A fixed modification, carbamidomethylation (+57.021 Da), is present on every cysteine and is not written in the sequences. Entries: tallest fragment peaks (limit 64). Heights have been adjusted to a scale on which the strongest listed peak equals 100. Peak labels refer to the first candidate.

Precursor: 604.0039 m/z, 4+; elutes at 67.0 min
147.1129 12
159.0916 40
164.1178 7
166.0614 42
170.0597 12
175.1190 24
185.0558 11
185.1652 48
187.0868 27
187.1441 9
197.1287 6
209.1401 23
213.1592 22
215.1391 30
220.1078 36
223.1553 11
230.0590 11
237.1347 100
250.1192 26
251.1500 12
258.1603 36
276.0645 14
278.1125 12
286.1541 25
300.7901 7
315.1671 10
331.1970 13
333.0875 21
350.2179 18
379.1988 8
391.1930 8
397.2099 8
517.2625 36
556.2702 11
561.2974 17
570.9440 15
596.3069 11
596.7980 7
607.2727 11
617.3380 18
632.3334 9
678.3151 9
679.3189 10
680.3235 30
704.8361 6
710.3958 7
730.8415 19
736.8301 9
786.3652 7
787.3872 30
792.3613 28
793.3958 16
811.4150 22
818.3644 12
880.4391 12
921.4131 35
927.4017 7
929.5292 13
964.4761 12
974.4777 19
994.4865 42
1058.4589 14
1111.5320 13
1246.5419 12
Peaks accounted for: 175.1190 (y1); 617.3380 (y5); 811.4150 (y7); 974.4777 (y8); 1111.5320 (y9); 556.2702 (y9^2); 679.3189 (y11^2); 736.8301 (y12^2); 818.3644 (y13^2); 286.1541 (b2); 793.3958 (y7-H2O); 397.2099 (y7-H2O^2); 596.7980 (y10-H2O^2); 704.8361 (y12-CH4SO^2); 786.3652 (y13-CH4SO^2); 258.1603 (a2); 333.0875 (int CDG); 159.0916 (imm W)
Best hit: VWCDGCYDM(ox)VHYGHSNQLR
Estimated probability: 99%
Modified residues: oxidation on M9 | Elemental formula: C102H145N31O32S3 | Theoretical neutral mass: 2411.9834 Da | Precursor mass error: +1.3 ppm | Share of listed intensity explained: 25% | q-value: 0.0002 | From protein: Ethanolamine-phosphate cytidylyltransferase (Pcyt2, O88637) | Location: 25-43 | Protein's organism: Rattus norvegicus | Precursor neutral mass: 2411.986 Da | Residues the ladder does not order: V1-W2, C3-C6, M9-V10, G13-H14, S15-L18
Likely co-fragmented peptide: VHITLSTHECAGLSER (3+, m/z 603.97): 237.1347 (b2); 350.2179 (b3); 391.1930 (y3); 561.2974 (y5); 632.3334 (y6); 792.3613 (y7); 1058.4589 (y9); 1246.5419 (y11)

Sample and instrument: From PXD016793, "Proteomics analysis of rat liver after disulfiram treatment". The material is from Rattus norvegicus. Conditions of this sample: strain: Sprague-Dawley; material: liver; treatment: none (standard diet alone); dose: 0 mg/kg body weight; medium: standard diet; time: 12 weeks. The proteins underwent trypsin digestion. Instrument used: Q Exactive. Fragmentation used: HCD.